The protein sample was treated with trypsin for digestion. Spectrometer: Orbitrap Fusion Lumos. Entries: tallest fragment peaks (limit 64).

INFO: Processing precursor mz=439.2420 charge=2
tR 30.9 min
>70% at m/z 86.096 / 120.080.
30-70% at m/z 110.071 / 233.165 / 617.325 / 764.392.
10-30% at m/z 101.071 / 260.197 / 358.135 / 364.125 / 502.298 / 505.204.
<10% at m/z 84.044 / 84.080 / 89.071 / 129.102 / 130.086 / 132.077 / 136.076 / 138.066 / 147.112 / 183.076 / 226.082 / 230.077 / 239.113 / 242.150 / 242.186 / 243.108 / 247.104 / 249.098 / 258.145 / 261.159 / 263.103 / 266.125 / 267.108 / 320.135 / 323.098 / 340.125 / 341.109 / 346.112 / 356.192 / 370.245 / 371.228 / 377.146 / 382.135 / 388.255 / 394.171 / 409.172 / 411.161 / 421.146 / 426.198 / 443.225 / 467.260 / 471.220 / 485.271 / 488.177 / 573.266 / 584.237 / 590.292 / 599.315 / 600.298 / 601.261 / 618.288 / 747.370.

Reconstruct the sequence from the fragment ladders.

Converting the precursor at m/z 439.2420 (2+) to neutral mass gives 876.469 Da.

y series, C-terminal residue first, counted from water plus a proton (19.018):
y1 147.112: +128.094 = K
y2 260.197: +113.085 = L/I
y3 388.255: +128.058 = Q
y4 502.298: +114.043 = N
y5 617.325: +115.027 = D
y6 764.392: +147.067 = F
From: last y ion; to: whole peptide (MH+); difference: 113.08 = L/I

b ions: N-terminus first, starting mass one proton (1.007):
b2 261.159: +260.152 = a gap consistent with F + L/I
b? 618.288: +357.129 = a gap, not read here
Mass difference, last b ion to MH+ minus H2O: 241.18 = a gap consistent with K + L/I

Match: LFDNQLK, calculated mass 876.471 Da. The mass differences alone cannot distinguish L from I.

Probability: 99%
Annotation:
| m/z | ion |
|---|---|
| 84.044 | immonium Q-NH3 |
| 84.080 | immonium K-NH3 |
| 86.096 | immonium L/I |
| 101.071 | immonium Q |
| 120.080 | immonium F |
| 129.102 | y1-H2O |
| 130.086 | y1-NH3 |
| 147.112 | y1 |
| 230.077 | DN internal |
| 233.165 | a2 |
| 242.150 | QL internal |
| 242.186 | y2-H2O |
| 243.108 | NQ internal |
| 260.197 | y2 |
| 261.159 | b2 |
| 263.103 | FD internal |
| 356.192 | NQL internal |
| 358.135 | DNQ internal |
| 370.245 | y3-H2O |
| 371.228 | y3-NH3 |
| 377.146 | FDN internal |
| 388.255 | y3 |
| 471.220 | DNQL internal |
| 485.271 | y4-NH3 |
| 502.298 | y4 |
| 505.204 | FDNQ internal |
| 590.292 | a5 |
| 599.315 | y5-H2O |
| 600.298 | y5-NH3 |
| 601.261 | b5-NH3 |
| 617.325 | y5 |
| 618.288 | b5 |
| 747.370 | y6-NH3 |
| 764.392 | y6 |